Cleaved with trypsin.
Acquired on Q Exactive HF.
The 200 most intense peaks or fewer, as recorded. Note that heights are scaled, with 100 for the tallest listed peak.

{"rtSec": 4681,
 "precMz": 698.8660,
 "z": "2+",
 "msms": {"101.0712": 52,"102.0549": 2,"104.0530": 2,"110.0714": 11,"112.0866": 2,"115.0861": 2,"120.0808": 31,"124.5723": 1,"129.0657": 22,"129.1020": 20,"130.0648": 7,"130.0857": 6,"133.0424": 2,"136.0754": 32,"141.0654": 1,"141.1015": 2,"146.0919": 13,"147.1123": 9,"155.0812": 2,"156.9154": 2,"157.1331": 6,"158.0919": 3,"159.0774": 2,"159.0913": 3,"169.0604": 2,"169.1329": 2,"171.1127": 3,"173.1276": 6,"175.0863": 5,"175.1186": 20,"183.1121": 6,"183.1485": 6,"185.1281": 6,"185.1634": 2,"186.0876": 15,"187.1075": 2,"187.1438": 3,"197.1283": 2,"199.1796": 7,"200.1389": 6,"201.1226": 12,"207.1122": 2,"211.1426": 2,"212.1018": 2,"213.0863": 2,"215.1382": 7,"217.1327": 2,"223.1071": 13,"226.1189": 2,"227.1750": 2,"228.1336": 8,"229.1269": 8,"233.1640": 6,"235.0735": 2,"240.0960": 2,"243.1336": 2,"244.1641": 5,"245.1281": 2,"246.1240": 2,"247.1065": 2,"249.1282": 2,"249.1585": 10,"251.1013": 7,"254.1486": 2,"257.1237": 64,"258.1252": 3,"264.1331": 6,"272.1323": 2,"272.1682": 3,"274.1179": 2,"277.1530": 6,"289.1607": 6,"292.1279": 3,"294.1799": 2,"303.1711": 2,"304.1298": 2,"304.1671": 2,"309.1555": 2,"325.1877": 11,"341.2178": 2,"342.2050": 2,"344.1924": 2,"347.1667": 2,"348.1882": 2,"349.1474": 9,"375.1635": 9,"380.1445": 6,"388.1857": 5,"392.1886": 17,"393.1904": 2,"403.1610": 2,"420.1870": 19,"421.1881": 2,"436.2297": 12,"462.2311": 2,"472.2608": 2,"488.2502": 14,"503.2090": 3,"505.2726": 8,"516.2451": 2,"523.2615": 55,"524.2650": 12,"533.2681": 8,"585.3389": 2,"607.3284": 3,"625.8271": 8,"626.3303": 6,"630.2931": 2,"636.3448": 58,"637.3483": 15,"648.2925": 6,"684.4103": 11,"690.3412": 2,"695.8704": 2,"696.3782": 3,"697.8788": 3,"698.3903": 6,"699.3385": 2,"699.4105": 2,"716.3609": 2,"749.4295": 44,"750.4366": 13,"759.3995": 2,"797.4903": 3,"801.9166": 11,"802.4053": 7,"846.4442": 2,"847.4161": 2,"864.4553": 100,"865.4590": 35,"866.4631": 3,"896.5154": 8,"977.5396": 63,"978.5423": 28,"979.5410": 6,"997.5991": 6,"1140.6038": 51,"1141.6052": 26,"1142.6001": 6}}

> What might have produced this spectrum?
AGQYLDIISFNR, probability 0.99

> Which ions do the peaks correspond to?
- a2, 101.0712
- Imm-R-NH3, 112.0866
- Imm-F, 120.0808
- b2, 129.0657
- Imm-Y, 136.0754
- y1-NH3, 158.0919
- internal IS-CO, 173.1276
- y1, 175.1186
- internal IS-H2O, 183.1121
- internal GQ, 186.0876
- internal II-CO, 199.1796
- internal IS, 201.1226
- internal II, 227.1750
- a3, 229.1269
- b3-NH3, 240.0960
- internal YL-CO, 249.1585
- b3, 257.1237
- b3 isotope, 258.1252
- internal QY-CO, 264.1331
- y2-NH3, 272.1323
- internal YL, 277.1530
- y2, 289.1607
- internal QY, 292.1279
- internal ISF, 348.1882
- internal GQY, 349.1474
- b4-NH3, 403.1610
- b4, 420.1870
- b4 isotope, 421.1881
- y3, 436.2297
- internal GQYL, 462.2311
- a5, 505.2726
- b5-NH3, 516.2451
- y4, 523.2615
- y4 isotope, 524.2650
- b5, 533.2681
- y10-H2O 2+, 625.8271
- y10-H2O 2+ isotope, 626.3303
- b6-H2O, 630.2931
- y5, 636.3448
- y5 isotope, 637.3483
- b6, 648.2925
- y6, 749.4295
- y6 isotope, 750.4366
- y7-H2O, 846.4442
- y7, 864.4553
- y7 isotope, 865.4590
- y7 2nd isotope, 866.4631
- y8, 977.5396
- y8 isotope, 978.5423
- y8 2nd isotope, 979.5410
- y9, 1140.6038
- y9 isotope, 1141.6052
- y9 2nd isotope, 1142.6001

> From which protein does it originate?
Beta-glucuronidase (A0A7M7PZT7), residues 534 to 545 (not unique: other genes encoding it, 1).